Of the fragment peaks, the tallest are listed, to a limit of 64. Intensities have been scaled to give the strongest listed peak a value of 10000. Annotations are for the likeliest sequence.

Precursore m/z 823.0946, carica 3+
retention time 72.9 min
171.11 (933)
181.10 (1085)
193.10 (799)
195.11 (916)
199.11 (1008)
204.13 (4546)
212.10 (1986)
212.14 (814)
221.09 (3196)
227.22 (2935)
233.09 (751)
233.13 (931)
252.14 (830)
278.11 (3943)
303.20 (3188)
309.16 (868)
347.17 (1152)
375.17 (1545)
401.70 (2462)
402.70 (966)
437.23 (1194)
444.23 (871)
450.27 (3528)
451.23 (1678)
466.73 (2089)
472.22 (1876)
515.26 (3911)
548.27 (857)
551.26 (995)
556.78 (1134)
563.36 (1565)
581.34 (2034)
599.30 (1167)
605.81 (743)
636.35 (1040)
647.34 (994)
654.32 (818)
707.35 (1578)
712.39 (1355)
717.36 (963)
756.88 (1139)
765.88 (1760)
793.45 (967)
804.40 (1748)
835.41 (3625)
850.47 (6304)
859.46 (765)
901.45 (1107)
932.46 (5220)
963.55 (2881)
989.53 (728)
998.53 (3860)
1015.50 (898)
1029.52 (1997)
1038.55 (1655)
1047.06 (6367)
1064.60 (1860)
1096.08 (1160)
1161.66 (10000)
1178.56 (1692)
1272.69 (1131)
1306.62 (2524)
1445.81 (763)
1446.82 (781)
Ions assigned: {"204.13": "y2 +GK", "303.20": "y3 +V", "450.27": "y4 +F", "563.36": "y5 +I", "793.45": "y7 +TE", "850.47": "y8 +G", "963.55": "y9 +I", "1064.60": "y10 +T", "1161.66": "y11 +P", "581.34": "y11^2", "1445.81": "y14 +GVQ", "998.53": "y20^2", "1047.06": "y21^2 +P", "221.09": "b2 +YG", "278.11": "b3 +G", "375.17": "b4 +P", "472.22": "b5 +P", "1178.56": "b13", "1306.62": "b14 +Q", "1272.69": "y12-17", "636.35": "y12-18^2", "989.53": "y20-18^2", "1038.55": "y21-17^2", "551.26": "b6-18", "193.10": "a2", "347.17": "a4", "444.23": "a5", "171.11": "internal IG", "181.10": "internal PT-18", "195.11": "internal PP", "199.11": "internal PT", "212.10": "internal GGP", "252.14": "internal GPP", "309.16": "internal GGPP", "599.30": "internal PTIGTE", "1446.82": "y14 13C"}
Peptide matches:
- YGGPPPGSTHAGVQPTIGTEIFVGK: 0.99
Mods: none; Formula: C112H171N29O34; Calculated monoisotopic mass: 2466.2543 Da; Cleavages seen: 15 of 24; Protein: Synaptotagmin binding, cytoplasmic RNA interacting protein, like isoform X1 (syncripl, A0AC58HM69); Position in protein: 145-169; Species: Danio rerio; Neutral mass: 2466.262 Da

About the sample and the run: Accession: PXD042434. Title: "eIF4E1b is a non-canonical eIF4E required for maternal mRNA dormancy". The sample under study is from Danio rerio. Digestion enzyme: trypsin. Fragmentation | HCD.